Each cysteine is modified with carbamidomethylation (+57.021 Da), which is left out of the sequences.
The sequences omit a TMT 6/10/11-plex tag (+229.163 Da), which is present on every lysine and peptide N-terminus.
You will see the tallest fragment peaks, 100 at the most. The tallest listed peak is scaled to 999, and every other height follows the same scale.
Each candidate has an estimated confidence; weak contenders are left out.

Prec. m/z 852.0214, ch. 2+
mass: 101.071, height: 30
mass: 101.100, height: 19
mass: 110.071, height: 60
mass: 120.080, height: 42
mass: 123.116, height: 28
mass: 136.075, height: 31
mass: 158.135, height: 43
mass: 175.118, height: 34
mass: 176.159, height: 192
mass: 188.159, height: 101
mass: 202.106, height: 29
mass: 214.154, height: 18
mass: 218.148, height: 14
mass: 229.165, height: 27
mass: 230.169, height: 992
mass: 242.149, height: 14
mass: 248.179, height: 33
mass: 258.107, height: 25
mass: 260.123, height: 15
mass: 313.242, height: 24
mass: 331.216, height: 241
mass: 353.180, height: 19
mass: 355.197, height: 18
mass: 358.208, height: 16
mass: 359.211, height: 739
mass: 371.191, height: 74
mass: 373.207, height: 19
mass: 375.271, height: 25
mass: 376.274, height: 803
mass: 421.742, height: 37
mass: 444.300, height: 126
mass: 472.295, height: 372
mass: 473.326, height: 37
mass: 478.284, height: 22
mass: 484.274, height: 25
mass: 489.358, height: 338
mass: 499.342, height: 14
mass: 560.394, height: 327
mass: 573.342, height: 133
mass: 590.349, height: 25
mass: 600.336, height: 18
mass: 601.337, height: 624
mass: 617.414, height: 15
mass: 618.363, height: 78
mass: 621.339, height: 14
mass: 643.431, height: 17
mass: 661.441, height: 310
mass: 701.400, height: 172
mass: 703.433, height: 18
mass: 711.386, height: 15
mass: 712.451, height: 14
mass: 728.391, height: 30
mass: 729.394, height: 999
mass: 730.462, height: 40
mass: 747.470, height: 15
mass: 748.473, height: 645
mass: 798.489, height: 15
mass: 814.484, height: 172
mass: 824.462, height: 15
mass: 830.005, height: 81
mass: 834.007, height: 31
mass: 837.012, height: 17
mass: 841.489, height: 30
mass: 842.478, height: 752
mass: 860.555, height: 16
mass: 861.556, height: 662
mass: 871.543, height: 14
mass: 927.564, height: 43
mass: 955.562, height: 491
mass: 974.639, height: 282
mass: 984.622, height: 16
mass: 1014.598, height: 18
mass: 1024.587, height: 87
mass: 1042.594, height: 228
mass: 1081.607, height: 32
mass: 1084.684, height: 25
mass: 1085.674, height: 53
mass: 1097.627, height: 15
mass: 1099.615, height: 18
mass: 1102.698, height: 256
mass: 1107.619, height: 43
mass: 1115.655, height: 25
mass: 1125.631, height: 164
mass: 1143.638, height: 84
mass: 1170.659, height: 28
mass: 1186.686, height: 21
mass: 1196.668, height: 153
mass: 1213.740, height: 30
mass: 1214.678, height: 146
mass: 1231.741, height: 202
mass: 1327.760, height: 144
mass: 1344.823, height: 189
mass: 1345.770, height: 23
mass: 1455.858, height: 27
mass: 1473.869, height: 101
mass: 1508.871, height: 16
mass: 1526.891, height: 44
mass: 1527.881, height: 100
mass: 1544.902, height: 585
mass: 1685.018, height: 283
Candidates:
- ELQ[+0.9840]QILSTALK: 99%
Error: +0.0 ppm
Backbone bonds with an ion: 10 of 10
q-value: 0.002
Protein match: Uncharacterized protein (NEMVEDRAFT_v1g243450, A7S7W7)
Measured neutral mass: 1702.028 Da
Marked peaks:
101.071,immonium Q
214.154,internal QI-CO
230.169,tag ion
242.149,internal QI
258.107,internal Q[+0.9840]Q
260.123,internal STA
331.216,a1
359.211,b1
371.191,internal LQ[+0.9840]Q
373.207,internal LSTA
376.274,y1
444.300,a2
472.295,b2
484.274,internal LQ[+0.9840]QI
489.358,y2
560.394,y3
573.342,a3
601.337,b3
643.431,y4-H2O
661.441,y4
701.400,a4
711.386,b4-H2O
729.394,b4
730.462,y5-H2O
748.473,y5
814.484,a5
824.462,b5-H2O
842.478,b5
861.556,y6
927.564,a6
955.562,b6
974.639,y7
1014.598,a7
1024.587,b7-H2O
1042.594,b7
1084.684,y8-H2O
1085.674,y8-NH3
1102.698,y8
1125.631,b8-H2O
1143.638,b8
1186.686,a9
1196.668,b9-H2O
1213.740,y9-H2O
1214.678,b9
1231.741,y9
1327.760,b10
1344.823,y10

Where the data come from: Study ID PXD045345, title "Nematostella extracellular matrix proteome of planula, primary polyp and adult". Sample from Nematostella vectensis. Experimental condition: material: decellularized mesoglea (extracellular matrix). Digestion protease: trypsin. Spectrometer: Q Exactive.